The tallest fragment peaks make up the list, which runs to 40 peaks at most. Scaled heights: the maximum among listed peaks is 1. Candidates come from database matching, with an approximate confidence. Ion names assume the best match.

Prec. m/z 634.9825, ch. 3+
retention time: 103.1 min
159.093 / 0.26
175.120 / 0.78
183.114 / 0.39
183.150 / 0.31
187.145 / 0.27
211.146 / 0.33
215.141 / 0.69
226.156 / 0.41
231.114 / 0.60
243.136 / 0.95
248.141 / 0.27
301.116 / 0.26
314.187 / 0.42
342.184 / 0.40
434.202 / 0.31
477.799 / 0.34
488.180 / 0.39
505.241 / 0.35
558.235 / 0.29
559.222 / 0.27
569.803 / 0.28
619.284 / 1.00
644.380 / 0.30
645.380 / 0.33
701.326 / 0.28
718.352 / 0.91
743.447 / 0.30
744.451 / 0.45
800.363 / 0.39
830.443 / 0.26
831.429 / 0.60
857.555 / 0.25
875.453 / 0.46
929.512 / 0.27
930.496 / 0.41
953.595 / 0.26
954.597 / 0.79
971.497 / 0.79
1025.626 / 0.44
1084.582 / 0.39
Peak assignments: 175.120 -> y1 | 434.202 -> y4 | 505.241 -> y5 | 619.284 -> y6 | 718.352 -> y7 | 488.180 -> b4 | 559.222 -> b5 | 701.326 -> y7-NH3 | 971.497 -> y10-H2O | 1084.582 -> y11-H2O | 231.114 -> a2 | 301.116 -> NDA internal
Call: (-17.03)-QFNDALELGTIVNASGDR
Conf.: 90%
Modified residues: cyclisation to pyroglutamate on the N-terminus
Bond coverage: 7 of 17
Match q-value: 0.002
Observed mass: 1901.926 Da

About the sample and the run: The sample is from Bombyx mori. Sample conditions: material: whole animal; time: egg, freshly laid (white); stage: egg. The protease used was trypsin. The fragmentation method was HCD, and the measurements were made on Orbitrap Exploris 480.